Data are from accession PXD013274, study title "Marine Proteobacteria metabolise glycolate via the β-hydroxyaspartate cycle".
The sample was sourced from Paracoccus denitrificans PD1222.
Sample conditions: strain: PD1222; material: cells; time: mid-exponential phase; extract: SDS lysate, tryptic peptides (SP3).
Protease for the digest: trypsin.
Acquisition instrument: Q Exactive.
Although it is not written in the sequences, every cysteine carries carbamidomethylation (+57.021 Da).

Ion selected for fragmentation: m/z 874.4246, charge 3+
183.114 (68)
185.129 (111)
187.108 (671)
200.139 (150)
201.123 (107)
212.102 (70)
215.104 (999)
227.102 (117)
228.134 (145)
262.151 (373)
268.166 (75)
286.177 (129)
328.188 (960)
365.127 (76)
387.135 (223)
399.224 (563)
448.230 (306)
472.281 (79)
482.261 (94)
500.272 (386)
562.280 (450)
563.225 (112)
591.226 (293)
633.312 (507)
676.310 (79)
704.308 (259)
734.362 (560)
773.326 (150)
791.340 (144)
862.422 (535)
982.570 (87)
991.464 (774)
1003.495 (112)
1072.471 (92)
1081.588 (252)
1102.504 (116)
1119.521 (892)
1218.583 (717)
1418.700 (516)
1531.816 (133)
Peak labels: 262.151 -> y2 +SR | 448.230 -> y3 +W | 562.280 -> y4 +N | 633.312 -> y5 +A | 734.362 -> y6 +T | 862.422 -> y7 +Q | 991.464 -> y8 +E | 1119.521 -> y9 +Q | 1218.583 -> y10 +V | 1418.700 -> y12 +SI | 1531.816 -> y13 +I | 215.104 -> b2 +DV | 328.188 -> b3 +L | 399.224 -> b4 +A | 500.272 -> b5 +T | 1102.504 -> y9-NH3 | 482.261 -> b5-H2O | 1072.471 -> b10-H2O | 187.108 -> a2 | 472.281 -> a5 | 183.114 -> int. IS-H2O | 185.129 -> int. LA | 200.139 -> int. VQ-CO | 201.123 -> int. IS | 227.102 -> int. PE | 228.134 -> int. VQ | 268.166 -> int. LAT-H2O | 286.177 -> int. LAT | 365.127 -> int. CGF | 387.135 -> int. PEC | 591.226 -> int. PECGF | 704.308 -> int. PECGFI
Likeliest peptide: DVLATPECGFISIVQEQTANWSR (prob. 0.99)
Theoretical neutral mass: 2620.2592 Da
Error: -2.7 ppm
Backbone bonds with an ion: 15 of 22
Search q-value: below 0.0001
From protein: Monosaccharide ABC transporter substrate-binding protein, CUT2 family (Pden_1684, A1B2N7)
Protein positions: 175-197
Taxon: Paracoccus denitrificans
Observed mass: 2620.252 Da
Stretches of unproven order: D1-V2, P6-F10, S12-I13, S22-R23